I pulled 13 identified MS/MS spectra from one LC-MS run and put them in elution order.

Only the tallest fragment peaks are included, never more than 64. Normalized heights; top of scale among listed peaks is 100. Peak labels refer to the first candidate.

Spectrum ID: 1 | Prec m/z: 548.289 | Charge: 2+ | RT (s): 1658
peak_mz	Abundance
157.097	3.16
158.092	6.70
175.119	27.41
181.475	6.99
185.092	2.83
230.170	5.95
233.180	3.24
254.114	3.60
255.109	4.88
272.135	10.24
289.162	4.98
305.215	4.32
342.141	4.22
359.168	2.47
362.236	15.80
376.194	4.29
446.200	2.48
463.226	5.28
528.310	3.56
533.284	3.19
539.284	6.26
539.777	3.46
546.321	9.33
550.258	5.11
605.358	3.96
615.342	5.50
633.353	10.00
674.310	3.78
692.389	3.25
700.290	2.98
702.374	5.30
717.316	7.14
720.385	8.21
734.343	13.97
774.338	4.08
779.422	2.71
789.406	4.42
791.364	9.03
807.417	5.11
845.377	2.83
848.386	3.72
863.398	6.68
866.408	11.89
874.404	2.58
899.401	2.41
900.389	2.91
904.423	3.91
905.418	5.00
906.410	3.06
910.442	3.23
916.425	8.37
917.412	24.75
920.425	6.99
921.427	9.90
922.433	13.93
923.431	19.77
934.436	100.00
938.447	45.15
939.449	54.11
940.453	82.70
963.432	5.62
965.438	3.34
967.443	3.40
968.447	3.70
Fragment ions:
175.119: y1 +R
289.162: y2 +N
376.194: y3 +S
463.226: y4 +S
550.258: y5 +S
734.343: y7 +PS
362.236: b1 +(tmtpro)-G
546.321: b3 +PS
633.353: b4 +S
720.385: b5 +S
807.417: b6 +S
158.092: y1-NH3
272.135: y2-NH3
359.168: y3-NH3
446.200: y4-NH3
717.316: y7-NH3
528.310: b3-H2O
615.342: b4-H2O
702.374: b5-H2O
789.406: b6-H2O
605.358: a4
692.389: a5
779.422: a6
539.284: prec-H2O²⁺
539.777: prec-NH3²⁺
305.215: intact tag
Candidate: (tmtpro)-GPSSSSNR 99%
From protein: Ras association (RalGDS/AF-6) and pleckstrin homology domains 1 (Raph1, F2Z3U3)

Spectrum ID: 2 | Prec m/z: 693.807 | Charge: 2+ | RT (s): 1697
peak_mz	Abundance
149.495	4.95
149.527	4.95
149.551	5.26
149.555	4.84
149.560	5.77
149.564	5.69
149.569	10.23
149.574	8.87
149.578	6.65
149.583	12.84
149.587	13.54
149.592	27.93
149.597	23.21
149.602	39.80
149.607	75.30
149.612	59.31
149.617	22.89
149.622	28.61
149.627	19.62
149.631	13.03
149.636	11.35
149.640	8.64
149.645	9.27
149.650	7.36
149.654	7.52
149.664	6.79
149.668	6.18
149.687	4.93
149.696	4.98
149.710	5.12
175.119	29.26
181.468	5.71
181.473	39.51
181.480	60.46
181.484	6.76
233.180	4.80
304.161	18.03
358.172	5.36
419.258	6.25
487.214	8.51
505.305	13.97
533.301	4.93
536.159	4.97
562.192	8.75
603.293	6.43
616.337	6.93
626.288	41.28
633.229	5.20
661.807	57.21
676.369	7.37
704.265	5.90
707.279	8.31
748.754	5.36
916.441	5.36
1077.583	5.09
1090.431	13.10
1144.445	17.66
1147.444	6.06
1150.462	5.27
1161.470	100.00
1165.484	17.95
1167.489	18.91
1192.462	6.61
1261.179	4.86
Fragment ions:
175.119: y1 +R
304.161: y2 +E
707.279: y5 +NC(cam)E
419.258: b1 +(tmtpro)-N
533.301: b2 +N
616.337: b3-CH4SO
505.305: a2
661.807: prec-CH4SO²⁺
Candidate: (tmtpro)-NNM(ox)NC(cam)EER 90%

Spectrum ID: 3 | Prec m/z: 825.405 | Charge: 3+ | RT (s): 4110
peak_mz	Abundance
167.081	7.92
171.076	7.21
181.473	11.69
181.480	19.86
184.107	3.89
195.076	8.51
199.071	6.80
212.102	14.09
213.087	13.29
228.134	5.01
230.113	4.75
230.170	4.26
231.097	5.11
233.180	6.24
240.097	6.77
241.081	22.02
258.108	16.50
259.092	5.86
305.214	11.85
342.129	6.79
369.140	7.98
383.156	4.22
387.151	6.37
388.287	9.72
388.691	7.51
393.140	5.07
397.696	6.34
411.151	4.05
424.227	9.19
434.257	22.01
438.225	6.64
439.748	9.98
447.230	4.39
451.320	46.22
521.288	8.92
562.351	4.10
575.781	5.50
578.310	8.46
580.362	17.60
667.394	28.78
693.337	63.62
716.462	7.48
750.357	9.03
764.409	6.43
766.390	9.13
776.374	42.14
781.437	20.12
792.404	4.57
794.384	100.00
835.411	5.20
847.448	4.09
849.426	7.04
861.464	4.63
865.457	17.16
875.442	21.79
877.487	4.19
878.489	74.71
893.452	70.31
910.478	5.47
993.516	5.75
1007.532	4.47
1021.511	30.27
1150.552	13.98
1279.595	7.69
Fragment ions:
451.320: y1 +K(tmtpro)
580.362: y2 +E
667.394: y3 +S
781.437: y4 +N
878.489: y5 +P
439.748: y5²⁺
1007.532: y6 +E
434.257: b1 +(tmtpro)-E
521.288: b2 +S
578.310: b3 +G
693.337: b4 +D
794.384: b5 +T
893.452: b6 +V
1021.511: b7 +Q
1150.552: b8 +E
1279.595: b9 +E
562.351: y2-H2O
764.409: y4-NH3
861.464: y5-NH3
776.374: b5-H2O
875.442: b6-H2O
766.390: a5
865.457: a6
993.516: a7
184.107: int PN-CO
212.102: int PN
213.087: int ET-H2O
228.134: int VQ
230.113: int QE-CO
231.097: int ET
240.097: int QE-H2O
241.081: int EE-H2O
258.108: int QE
259.092: int EE
369.140: int QEE-H2O
387.151: int QEE
305.214: intact tag
Candidate: (tmtpro)-ESGDTVQEETSEPNSEK(tmtpro) 99%
From protein: p21-activated protein kinase-interacting protein 1 (Pak1ip1, Q9DCE5)

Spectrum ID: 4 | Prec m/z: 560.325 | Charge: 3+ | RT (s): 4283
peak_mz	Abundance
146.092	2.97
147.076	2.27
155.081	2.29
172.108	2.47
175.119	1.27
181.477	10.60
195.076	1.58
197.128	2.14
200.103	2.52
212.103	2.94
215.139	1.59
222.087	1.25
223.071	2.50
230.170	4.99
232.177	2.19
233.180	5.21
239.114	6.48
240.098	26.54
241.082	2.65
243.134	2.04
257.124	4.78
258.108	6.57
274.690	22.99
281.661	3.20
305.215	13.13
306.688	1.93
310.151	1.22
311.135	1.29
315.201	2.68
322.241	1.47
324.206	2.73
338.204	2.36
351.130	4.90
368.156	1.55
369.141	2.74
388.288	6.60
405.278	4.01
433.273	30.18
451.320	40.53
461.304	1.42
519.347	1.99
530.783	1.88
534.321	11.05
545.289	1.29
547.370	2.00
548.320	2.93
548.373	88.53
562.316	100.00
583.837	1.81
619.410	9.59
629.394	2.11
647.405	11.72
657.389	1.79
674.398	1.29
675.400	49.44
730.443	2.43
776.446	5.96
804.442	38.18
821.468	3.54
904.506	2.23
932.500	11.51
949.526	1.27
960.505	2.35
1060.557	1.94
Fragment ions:
451.320: y1 +K(tmtpro)
548.373: y2 +P
274.690: y2²⁺
619.410: y3 +A
433.273: b1 +(tmtpro)-Q
562.316: b2 +E
675.400: b3 +I
804.442: b4 +E
932.500: b5 +Q
1060.557: b6 +Q
730.443: y4-NH3
545.289: b2-NH3
657.389: b3-H2O
405.278: a1
534.321: a2
647.405: a3
776.446: a4
904.506: a5
172.108: int QA-CO
200.103: int QA
215.139: int EI-CO
240.098: int EQ-H2O
243.134: int EI
257.124: int QQ
258.108: int EQ
305.215: intact tag
Candidate: (tmtpro)-QEIEQQAPK(tmtpro) 99%
From protein: Dystonin (Dst, Q91ZU6)

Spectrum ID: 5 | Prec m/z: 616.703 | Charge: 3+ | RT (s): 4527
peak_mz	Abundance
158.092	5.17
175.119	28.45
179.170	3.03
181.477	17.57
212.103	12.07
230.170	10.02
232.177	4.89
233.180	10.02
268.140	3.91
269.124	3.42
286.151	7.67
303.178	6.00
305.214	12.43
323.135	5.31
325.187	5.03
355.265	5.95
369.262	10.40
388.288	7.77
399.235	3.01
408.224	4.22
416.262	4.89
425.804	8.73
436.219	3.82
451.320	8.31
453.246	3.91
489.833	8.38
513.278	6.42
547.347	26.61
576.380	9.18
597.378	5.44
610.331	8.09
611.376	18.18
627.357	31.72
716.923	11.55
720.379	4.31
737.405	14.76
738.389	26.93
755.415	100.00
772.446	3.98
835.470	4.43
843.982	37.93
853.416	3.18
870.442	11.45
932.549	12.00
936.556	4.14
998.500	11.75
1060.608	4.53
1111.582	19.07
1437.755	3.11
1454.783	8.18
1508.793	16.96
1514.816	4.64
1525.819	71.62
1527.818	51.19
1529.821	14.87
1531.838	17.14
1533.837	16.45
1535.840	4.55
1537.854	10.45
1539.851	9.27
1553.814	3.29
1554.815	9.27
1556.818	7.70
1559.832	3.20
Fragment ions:
175.119: y1 +R
303.178: y2 +Q
416.262: y3 +I
627.357: y5 +PN
755.415: y6 +Q
870.442: y7 +D
998.500: y8 +Q
1111.582: y9 +L
369.262: b1²⁺ +(tmtpro)-K(tmtpro)
425.804: b2²⁺ +L
489.833: b3²⁺ +Q
547.347: b4²⁺ +D
611.376: b5²⁺ +Q
716.923: b7²⁺ +PN
158.092: y1-NH3
286.151: y2-NH3
399.235: y3-NH3
513.278: y4-NH3
610.331: y5-NH3
738.389: y6-NH3
853.416: y7-NH3
212.103: int PN
325.187: int PNI
453.246: int QPNI
305.214: intact tag
Candidate: (tmtpro)-K(tmtpro)LQDQPNIQR 99%
From protein: Pregnancy zone protein (Pzp, Q61838)

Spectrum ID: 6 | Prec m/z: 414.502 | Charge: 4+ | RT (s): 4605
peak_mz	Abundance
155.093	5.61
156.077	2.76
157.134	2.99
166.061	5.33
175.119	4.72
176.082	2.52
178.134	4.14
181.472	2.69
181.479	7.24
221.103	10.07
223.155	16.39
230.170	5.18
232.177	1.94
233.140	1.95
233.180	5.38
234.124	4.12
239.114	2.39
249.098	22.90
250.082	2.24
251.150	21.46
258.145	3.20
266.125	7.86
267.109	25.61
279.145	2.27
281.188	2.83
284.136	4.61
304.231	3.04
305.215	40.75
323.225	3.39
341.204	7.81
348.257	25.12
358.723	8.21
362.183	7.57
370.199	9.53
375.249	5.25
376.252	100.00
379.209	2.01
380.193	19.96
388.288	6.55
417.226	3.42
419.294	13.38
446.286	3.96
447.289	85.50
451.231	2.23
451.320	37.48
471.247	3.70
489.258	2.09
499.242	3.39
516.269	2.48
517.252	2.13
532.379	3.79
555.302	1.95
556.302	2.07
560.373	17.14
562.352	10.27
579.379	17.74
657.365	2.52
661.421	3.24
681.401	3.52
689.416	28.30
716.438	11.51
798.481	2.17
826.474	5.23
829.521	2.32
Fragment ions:
451.320: y1 +K(tmtpro)
579.379: y2 +Q
716.438: y3 +H
358.723: y3²⁺
829.521: y4 +L
376.252: b1 +(tmtpro)-A
447.289: b2 +A
560.373: b3 +I
689.416: b4 +E
826.474: b5 +H
562.352: y2-NH3
348.257: a1
419.294: a2
532.379: a3
661.421: a4
798.481: a5
223.155: int HL-CO
239.114: int EH-CO
249.098: int EH-H2O
251.150: int HL
266.125: int HQ
267.109: int EH
362.183: int IEH-H2O
379.209: int LHQ
380.193: int IEH
451.231: int AIEH
516.269: int HLHQ
517.252: int EHLH
305.215: intact tag
Candidate: (tmtpro)-AAIEHLHQK(tmtpro) 99%
From protein: Transmembrane and coiled-coil domains protein 2 (Tmcc2, Q80W04)

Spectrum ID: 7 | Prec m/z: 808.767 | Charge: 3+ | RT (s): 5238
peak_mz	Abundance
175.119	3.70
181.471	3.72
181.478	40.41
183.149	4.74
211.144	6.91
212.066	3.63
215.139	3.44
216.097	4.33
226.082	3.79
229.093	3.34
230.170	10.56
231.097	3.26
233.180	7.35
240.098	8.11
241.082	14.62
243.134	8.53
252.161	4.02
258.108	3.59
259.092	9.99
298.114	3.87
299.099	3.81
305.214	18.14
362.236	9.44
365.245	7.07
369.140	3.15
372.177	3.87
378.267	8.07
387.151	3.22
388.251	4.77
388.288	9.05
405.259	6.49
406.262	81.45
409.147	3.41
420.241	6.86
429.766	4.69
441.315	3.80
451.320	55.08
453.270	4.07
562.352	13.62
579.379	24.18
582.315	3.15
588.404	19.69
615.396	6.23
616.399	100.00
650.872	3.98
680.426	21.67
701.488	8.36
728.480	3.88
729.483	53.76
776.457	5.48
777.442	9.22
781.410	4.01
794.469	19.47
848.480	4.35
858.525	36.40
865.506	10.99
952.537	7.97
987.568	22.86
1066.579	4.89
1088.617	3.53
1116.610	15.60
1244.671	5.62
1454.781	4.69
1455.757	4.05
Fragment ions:
451.320: y1 +K(tmtpro)
579.379: y2 +Q
680.426: y3 +T
794.469: y4 +N
865.506: y5 +A
952.537: y6 +S
1066.579: y7 +N
406.262: b1 +(tmtpro)-T
616.399: b3 +PI
729.483: b4 +I
858.525: b5 +E
987.568: b6 +E
1116.610: b7 +E
1244.671: b8 +Q
562.352: y2-NH3
776.457: y4-H2O
777.442: y4-NH3
848.480: y5-NH3
378.267: a1
588.404: a3
701.488: a4
1088.617: a7
183.149: int PI-CO
211.144: int PI
215.139: int IE-CO
216.097: int NT
229.093: int NN
231.097: int EE-CO
240.098: int EQ-H2O
241.082: int EE-H2O
243.134: int IE
258.108: int EQ
259.092: int EE
369.140: int EEQ-H2O
372.177: int IEE
387.151: int EEQ
453.270: int PIIE
582.315: int PIIEE
305.214: intact tag
Candidate: (tmtpro)-TPIIEEEQNNSANTQK(tmtpro) 99%
From protein: Oxidation resistance protein 1 (Oxr1, Q4KMM3)

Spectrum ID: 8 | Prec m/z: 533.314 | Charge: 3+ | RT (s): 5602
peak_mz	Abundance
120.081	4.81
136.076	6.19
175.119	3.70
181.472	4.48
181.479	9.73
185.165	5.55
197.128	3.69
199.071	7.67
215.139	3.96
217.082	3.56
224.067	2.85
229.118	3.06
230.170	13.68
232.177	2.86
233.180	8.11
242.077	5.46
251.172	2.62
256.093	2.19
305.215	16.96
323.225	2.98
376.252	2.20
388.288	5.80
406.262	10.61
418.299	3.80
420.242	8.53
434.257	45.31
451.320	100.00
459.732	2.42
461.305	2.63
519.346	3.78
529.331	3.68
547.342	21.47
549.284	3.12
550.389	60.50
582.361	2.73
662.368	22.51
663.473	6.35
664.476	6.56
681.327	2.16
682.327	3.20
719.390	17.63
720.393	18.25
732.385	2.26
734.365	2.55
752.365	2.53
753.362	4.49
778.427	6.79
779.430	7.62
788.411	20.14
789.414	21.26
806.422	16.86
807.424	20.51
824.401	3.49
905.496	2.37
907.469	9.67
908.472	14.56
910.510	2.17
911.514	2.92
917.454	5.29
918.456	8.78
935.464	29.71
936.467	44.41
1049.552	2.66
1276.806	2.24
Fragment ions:
451.320: y1 +K(tmtpro)
550.389: y2 +V
663.473: y3 +I
434.257: b1 +(tmtpro)-E
547.342: b2 +I
662.368: b3 +D
719.390: b4 +G
806.422: b5 +S
935.464: b6 +E
529.331: b2-H2O
788.411: b5-H2O
917.454: b6-H2O
406.262: a1
519.346: a2
778.427: a5
907.469: a6
199.071: int SE-H2O
217.082: int SE
229.118: int ID
305.215: intact tag
Candidate: (tmtpro)-EIDGSEIVK(tmtpro) 99%

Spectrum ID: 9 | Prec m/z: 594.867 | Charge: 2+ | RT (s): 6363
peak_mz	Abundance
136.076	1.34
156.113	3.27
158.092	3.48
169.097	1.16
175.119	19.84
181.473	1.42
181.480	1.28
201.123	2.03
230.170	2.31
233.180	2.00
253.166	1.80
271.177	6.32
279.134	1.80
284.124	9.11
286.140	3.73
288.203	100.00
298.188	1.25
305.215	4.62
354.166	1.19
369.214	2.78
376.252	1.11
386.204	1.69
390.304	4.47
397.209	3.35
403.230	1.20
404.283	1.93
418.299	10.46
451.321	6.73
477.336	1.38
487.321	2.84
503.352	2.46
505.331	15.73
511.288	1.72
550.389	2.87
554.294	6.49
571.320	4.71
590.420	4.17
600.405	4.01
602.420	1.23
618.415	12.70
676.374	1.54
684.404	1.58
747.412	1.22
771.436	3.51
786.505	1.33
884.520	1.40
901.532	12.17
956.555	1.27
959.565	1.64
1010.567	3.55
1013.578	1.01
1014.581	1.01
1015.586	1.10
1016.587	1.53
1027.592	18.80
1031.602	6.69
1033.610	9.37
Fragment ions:
175.119: y1 +R
288.203: y2 +I
403.230: y3 +D
571.320: y5 +PA
684.404: y6 +L
771.436: y7 +S
418.299: b1 +(tmtpro)-L
505.331: b2 +S
618.415: b3 +L
786.505: b5 +PA
901.532: b6 +D
158.092: y1-NH3
271.177: y2-NH3
386.204: y3-NH3
554.294: y5-NH3
487.321: b2-H2O
600.405: b3-H2O
390.304: a1
477.336: a2
590.420: a3
169.097: int PA
201.123: int SL
284.124: int PAD
369.214: int SLPA
397.209: int LPAD
305.215: intact tag
Candidate: (tmtpro)-LSLPADIR 99%

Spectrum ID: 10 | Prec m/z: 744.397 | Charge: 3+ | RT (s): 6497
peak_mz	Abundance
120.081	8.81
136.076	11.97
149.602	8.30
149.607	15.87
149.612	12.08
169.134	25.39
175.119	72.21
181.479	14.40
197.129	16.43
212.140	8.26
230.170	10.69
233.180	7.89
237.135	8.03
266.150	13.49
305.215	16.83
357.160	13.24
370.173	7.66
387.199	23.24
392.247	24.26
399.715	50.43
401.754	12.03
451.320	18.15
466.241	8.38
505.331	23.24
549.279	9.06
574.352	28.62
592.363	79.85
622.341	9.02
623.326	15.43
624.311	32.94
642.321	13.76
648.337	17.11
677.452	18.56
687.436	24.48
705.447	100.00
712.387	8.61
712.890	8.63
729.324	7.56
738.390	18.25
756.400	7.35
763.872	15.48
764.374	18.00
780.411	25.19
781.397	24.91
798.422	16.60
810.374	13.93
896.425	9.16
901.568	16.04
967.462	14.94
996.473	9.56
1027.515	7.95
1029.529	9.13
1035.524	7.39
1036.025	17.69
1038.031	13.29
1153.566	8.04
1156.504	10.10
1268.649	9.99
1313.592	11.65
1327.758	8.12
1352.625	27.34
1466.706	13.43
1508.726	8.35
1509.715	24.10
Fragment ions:
175.119: y1 +R
387.199: y3 +PD
798.422: y7
399.715: y7²⁺
763.872: y14²⁺
392.247: b1 +(tmtpro)-S
505.331: b2 +L
592.363: b3 +S
705.447: b4 +L
901.568: b6 +PV
370.173: y3-NH3
622.341: y5-H2O
623.326: y5-NH3
780.411: y7-H2O
781.397: y7-NH3
896.425: y8-NH3
967.462: y9-NH3
1153.566: y11-NH3
1313.592: y12-NH3
1508.726: y14-H2O
1509.715: y14-NH3
574.352: b3-H2O
687.436: b4-H2O
677.452: a4
738.390: prec-H2O³⁺
169.134: int PV-CO
197.129: int PV
357.160: int PVC(cam)
466.241: int PRPD
305.215: intact tag
764.374: y14²⁺ M+1
Candidate: (tmtpro)-SLSLPVC(cam)SVADSAPRPDR 90%
From protein: F-box and leucine-rich repeat protein 18 (Fbxl18, E9PYR1)

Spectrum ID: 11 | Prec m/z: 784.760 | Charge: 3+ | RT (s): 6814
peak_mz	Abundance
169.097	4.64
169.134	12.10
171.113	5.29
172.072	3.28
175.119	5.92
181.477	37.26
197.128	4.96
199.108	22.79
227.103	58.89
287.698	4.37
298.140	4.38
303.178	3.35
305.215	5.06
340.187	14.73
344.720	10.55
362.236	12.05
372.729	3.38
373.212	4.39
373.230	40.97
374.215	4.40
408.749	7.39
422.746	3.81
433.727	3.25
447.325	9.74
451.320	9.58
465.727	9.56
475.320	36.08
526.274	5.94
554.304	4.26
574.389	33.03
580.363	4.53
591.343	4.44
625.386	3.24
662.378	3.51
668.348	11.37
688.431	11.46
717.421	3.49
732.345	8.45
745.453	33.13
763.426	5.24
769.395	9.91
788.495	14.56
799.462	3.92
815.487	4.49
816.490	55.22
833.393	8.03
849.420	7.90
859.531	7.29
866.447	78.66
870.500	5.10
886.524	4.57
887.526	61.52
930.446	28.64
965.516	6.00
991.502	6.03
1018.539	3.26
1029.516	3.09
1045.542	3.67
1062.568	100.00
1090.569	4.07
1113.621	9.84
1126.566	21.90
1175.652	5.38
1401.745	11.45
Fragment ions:
175.119: y1 +R
303.178: y3 +GA
374.215: y4 +A
732.345: y8
833.393: y9 +T
930.446: y10 +P
465.727: y10²⁺
1029.516: y11 +V
1126.566: y12 +P
362.236: b1 +(tmtpro)-G
475.320: b2 +I
574.389: b3 +V
688.431: b4 +N
745.453: b5 +G
816.490: b6 +A
887.526: b7 +A
1113.621: b9 +PE
554.304: y6-CH4SO
668.348: y8-CH4SO
769.395: y9-CH4SO
866.447: y10-CH4SO
433.727: y10-CH4SO²⁺
965.516: y11-CH4SO
1062.568: y12-CH4SO
1175.652: y13-CH4SO
1401.745: y15-CH4SO
799.462: b6-NH3
870.500: b7-NH3
447.325: a2
788.495: a6
859.531: a7
763.426: prec-CH4SO³⁺
298.140: int APE
340.187: int PEL
305.215: intact tag
Candidate: (tmtpro)-GIVNGAAPELPVPTGGPM(ox)AGAR 99%
From protein: V-type proton ATPase subunit B, brain isoform (Atp6v1b2, P62814)

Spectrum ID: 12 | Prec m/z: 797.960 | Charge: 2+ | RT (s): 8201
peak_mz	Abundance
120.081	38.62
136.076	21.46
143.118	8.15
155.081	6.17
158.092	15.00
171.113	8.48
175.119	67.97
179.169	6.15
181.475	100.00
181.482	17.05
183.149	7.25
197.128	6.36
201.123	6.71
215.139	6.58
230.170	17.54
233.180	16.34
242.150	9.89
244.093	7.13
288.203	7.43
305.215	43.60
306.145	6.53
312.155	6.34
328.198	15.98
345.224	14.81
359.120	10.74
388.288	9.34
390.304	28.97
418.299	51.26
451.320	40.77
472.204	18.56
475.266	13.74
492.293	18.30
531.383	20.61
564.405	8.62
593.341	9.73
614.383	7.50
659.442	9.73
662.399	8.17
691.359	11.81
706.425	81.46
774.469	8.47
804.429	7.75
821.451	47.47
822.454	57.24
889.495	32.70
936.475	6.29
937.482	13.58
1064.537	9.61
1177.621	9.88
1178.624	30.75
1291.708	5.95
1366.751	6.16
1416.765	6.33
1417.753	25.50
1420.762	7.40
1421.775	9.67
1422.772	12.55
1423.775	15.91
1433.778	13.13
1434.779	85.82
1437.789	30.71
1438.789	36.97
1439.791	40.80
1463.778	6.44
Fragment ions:
175.119: y1 +R
288.203: y2 +L
345.224: y3 +G
492.293: y4 +F
593.341: y5 +T
706.425: y6 +I
821.451: y7 +D
936.475: y8 +D
1064.537: y9 +Q
1177.621: y10 +L
418.299: b1 +(tmtpro)-L
531.383: b2 +L
659.442: b3 +Q
774.469: b4 +D
889.495: b5 +D
158.092: y1-NH3
328.198: y3-NH3
475.266: y4-NH3
804.429: y7-NH3
390.304: a1
306.145: int TFG
359.120: int QDD
472.204: int LQDD
120.081: immonium F
305.215: intact tag
Candidate: (tmtpro)-LLQDDITFGLR 99%

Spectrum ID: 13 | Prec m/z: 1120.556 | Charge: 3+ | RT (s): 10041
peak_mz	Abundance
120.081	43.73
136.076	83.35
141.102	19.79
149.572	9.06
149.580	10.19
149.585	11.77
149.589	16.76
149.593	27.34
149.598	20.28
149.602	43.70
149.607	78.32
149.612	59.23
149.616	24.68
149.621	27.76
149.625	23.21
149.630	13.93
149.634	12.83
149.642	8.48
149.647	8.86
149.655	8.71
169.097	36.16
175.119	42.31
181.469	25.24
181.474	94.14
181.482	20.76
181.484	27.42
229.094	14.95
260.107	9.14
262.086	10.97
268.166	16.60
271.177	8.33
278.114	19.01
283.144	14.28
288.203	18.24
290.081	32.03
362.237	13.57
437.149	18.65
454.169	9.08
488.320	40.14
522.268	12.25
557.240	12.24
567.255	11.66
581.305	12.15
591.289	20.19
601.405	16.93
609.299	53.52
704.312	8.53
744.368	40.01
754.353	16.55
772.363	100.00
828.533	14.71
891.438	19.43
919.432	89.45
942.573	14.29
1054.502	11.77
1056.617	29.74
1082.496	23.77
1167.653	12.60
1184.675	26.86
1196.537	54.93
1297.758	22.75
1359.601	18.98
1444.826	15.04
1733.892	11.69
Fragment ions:
175.119: y1 +R
288.203: y2 +I
488.320: y4 +SI
601.405: y5 +L
828.533: y7 +NL
942.573: y8 +N
1056.617: y9 +N
1184.675: y10 +Q
1297.758: y11 +L
1444.826: y12 +F
1733.892: y14 +C(cam)E
362.237: b1 +(tmtpro)-G
522.268: b2 +C(cam)
609.299: b3 +S
772.363: b4 +Y
919.432: b5 +F
1082.496: b6 +Y
1196.537: b7 +N
1359.601: b8 +Y
271.177: y2-NH3
1167.653: y10-NH3
591.289: b3-H2O
754.353: b4-H2O
581.305: a3
744.368: a4
891.438: a5
1054.502: a6
141.102: int PA-CO
169.097: int PA
229.094: int NN
260.107: int VC(cam)
262.086: int C(cam)E-CO
268.166: int PAV
278.114: int YN
290.081: int C(cam)E
437.149: int C(cam)EF
557.240: int PAVC(cam)E
704.312: int PAVC(cam)EF
120.081: immonium F
136.076: immonium Y
Candidate: (tmtpro)-GC(cam)SYFYNYPAVC(cam)EFLQNNNLLSIIR 99%

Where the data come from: Organisms in this study: Homo sapiens and Mus musculus. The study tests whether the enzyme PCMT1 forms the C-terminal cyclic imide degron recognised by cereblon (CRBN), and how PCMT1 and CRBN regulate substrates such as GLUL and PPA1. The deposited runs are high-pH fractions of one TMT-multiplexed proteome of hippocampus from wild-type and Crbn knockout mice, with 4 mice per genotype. Urea lysis, reduction and alkylation, methanol-chloroform precipitation, Lys-C/trypsin digestion, TMTpro 16-plex labelling, high-pH reverse-phase fractionation into 20 pooled fractions, LC-MS/MS on an Orbitrap Eclipse. Conditions of this sample: run type: fraction series; material: hippocampus; tmt channels: wild type and Crbn knockout mice (4 each); fraction: 14. Digestion: trypsin. Instrument = Orbitrap Eclipse; fragmentation = HCD.